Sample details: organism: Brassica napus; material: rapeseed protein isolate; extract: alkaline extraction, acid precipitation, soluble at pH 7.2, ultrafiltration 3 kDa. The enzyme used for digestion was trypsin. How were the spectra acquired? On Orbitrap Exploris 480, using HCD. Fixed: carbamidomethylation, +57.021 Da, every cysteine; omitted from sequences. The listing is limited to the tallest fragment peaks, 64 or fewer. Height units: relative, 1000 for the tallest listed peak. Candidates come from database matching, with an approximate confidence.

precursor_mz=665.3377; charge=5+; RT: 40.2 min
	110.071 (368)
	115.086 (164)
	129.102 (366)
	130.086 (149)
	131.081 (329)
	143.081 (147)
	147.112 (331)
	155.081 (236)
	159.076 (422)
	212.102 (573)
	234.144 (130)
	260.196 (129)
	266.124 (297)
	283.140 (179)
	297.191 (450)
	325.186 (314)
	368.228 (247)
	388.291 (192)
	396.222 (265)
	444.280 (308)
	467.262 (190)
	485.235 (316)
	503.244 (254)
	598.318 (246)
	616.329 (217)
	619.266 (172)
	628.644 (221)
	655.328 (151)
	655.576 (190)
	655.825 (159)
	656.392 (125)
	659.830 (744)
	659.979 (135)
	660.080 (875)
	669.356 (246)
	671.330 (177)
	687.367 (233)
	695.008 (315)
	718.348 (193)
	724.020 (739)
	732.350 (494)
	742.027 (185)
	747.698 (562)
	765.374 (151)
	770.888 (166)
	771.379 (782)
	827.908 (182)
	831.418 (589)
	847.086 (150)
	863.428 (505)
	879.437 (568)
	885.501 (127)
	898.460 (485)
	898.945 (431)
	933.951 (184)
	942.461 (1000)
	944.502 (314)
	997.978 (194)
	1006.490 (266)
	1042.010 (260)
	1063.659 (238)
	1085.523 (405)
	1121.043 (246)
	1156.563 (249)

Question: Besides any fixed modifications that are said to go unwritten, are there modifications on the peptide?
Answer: No, none to report.

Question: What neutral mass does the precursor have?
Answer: Result 3321.652 Da; calc: (m/z − 1.00728) × 5.

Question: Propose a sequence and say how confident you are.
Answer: ASGTSVIAPGGIAASAQSAANHNATVDRDEDKIK, probability 99%

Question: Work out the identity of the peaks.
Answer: 110.071 immonium H; 115.086 internal AA-CO; 129.102 y1-H2O; 130.086 y1-NH3; 131.081 a2; 143.081 internal AA; 147.112 y1; 155.081 internal PG; 159.076 b2; 212.102 internal PGG; 260.196 y2; 283.140 internal APGG; 325.186 internal PGGI; 388.291 y3; 396.222 internal PGGIA; 467.262 internal PGGIAA; 485.235 b6-H2O; 503.244 b6; 598.318 b7-H2O; 616.329 b7; 628.644 y17+++; 669.356 b8-H2O; 671.330 y18+++; 687.367 b8; 695.008 y19+++; 724.020 y20+++; 747.698 y21+++; 770.888 y13++; 771.379 y22+++; 827.908 y14++; 831.418 precursor++++; 847.086 y25+++; 863.428 y15++; 879.437 y26+++; 898.460 b11; 898.945 y16++; 933.951 y17-NH3++; 942.461 y17++; 997.978 y18-NH3++; 1006.490 y18++; 1042.010 y19++; 1085.523 y20++; 1121.043 y21++; 1156.563 y22++